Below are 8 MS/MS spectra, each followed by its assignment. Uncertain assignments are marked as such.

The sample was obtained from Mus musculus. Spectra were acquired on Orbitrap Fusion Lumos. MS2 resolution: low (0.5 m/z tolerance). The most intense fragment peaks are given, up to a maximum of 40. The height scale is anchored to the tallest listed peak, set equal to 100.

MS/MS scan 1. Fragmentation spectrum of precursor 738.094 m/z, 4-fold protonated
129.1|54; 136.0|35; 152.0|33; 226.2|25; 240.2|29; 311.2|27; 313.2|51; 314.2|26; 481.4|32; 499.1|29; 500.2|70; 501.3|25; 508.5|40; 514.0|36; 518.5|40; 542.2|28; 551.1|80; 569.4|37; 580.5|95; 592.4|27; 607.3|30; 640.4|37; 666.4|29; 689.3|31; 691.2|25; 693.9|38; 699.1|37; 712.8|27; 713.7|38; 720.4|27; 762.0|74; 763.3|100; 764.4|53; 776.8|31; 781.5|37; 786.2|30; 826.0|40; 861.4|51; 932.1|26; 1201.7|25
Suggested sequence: unassigned

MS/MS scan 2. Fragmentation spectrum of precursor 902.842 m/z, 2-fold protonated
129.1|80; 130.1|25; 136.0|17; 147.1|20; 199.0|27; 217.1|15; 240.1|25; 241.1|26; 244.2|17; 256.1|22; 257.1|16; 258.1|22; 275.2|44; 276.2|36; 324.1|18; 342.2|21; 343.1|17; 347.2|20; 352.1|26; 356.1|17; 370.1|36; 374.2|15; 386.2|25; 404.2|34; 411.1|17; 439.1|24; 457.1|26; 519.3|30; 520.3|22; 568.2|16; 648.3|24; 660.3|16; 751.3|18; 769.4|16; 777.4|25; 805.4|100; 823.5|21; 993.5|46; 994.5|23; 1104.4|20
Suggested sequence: GGGSES(ph)EQSEEEDEKK (confidence 0.70); else GGGS(ph)ESEQSEEEDEKK (confidence 0.25)
Marked peaks under the best match:
- y1, 147.1
- y2, 275.2
- y3, 404.2
- y4, 519.3
- y5, 648.3
- y6, 777.4
- y8, 993.5
- y1-18, 129.1
- y2-17, 258.1
- y3-18, 386.2
- y11-98^2, 660.3
- b4-18, 241.1
- b5-18, 370.1
- b6-98, 457.1
- y8 iso1, 994.5

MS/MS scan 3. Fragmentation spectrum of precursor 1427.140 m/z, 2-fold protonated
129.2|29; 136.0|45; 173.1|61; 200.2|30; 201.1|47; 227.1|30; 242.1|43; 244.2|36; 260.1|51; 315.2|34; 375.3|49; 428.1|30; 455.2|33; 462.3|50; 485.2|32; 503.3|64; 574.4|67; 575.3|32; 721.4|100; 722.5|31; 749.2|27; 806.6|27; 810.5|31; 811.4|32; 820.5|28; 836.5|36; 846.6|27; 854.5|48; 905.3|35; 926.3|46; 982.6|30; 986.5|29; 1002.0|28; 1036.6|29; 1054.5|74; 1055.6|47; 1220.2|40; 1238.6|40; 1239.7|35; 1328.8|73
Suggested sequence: no reliable match

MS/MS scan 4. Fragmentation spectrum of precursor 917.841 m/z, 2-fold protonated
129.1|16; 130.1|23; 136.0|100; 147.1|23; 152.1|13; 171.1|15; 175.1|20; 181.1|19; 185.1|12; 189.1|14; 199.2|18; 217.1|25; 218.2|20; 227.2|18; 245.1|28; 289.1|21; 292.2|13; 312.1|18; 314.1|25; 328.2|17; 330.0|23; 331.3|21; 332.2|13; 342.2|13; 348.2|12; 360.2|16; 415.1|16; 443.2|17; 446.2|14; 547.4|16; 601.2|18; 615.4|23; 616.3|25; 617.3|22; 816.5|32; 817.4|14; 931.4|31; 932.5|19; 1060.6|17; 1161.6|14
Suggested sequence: ESDEDTEDAS(ph)ETDLAK (confidence 0.95)
Marked peaks:
- y1, 147.1
- y4, 446.2
- y5, 547.4
- b2, 217.1
- y1-18, 129.1
- y1-17, 130.1
- y8-98, 816.5
- y9-98, 931.4
- y10-98, 1060.6
- y11-98, 1161.6
- b2-18, 199.2
- b3-18, 314.1
- b4-18, 443.2
- a2, 189.1
- y8-98 iso1, 817.4
- y9-98 iso1, 932.5

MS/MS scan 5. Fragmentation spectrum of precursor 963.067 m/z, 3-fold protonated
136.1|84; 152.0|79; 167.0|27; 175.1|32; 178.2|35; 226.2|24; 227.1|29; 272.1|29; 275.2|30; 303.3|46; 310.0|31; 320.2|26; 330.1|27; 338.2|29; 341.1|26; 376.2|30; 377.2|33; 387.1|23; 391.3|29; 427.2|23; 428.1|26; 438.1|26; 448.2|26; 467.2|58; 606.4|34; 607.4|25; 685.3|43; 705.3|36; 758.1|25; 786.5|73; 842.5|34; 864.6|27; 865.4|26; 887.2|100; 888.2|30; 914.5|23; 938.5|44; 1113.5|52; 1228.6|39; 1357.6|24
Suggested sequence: no peptide assigned

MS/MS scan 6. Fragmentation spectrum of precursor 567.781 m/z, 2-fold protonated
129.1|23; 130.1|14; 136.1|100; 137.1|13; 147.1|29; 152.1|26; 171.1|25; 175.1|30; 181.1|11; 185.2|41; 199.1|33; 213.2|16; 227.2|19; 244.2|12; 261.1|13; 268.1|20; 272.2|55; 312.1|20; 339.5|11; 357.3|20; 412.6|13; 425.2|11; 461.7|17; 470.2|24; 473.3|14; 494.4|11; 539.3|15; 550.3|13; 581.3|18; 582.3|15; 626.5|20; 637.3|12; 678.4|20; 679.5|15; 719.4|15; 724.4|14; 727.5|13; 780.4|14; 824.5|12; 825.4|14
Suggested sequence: VLPTSPTS(ph)PR (confidence 0.95)
Marked peaks:
- y1, 175.1
- y2, 272.2
- y5, 637.3
- y6, 724.4
- y7, 825.4
- y8^2, 461.7
- b2, 213.2
- y5-98, 539.3
- y6-98, 626.5
- y7-98, 727.5
- y8-98, 824.5
- b7-18, 678.4
- a2, 185.2

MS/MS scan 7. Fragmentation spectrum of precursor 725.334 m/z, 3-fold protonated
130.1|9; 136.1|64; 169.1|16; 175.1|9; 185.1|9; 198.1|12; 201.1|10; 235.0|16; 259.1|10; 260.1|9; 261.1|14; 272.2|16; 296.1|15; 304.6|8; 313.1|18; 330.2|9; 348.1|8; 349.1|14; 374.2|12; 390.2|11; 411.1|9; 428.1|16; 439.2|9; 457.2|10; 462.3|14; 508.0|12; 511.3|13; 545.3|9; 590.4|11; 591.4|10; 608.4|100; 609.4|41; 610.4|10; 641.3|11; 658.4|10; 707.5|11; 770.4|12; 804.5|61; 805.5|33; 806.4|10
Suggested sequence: S(ph)QDSGIAEMEELPVPHNIK (confidence 0.98)
Marked peaks:
- y3, 374.2
- y4, 511.3
- y5, 608.4
- y6, 707.5
- y7, 804.5
- b2, 296.1
- b3, 411.1
- y5-18, 590.4
- b2-98, 198.1
- b3-98, 313.1
- b5-98, 457.2
- b7-98, 641.3
- b8-98, 770.4
- y5 iso1, 609.4
- y7 iso1, 805.5

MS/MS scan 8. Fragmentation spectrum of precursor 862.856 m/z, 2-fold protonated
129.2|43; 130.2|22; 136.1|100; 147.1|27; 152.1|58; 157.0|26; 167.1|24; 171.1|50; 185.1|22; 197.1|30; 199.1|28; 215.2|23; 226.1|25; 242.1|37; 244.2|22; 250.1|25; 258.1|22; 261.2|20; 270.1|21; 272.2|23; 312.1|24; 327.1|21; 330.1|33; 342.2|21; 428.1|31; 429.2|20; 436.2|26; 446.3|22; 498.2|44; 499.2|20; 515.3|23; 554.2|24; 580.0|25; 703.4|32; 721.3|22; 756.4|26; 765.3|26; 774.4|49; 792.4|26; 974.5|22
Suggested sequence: no reliable match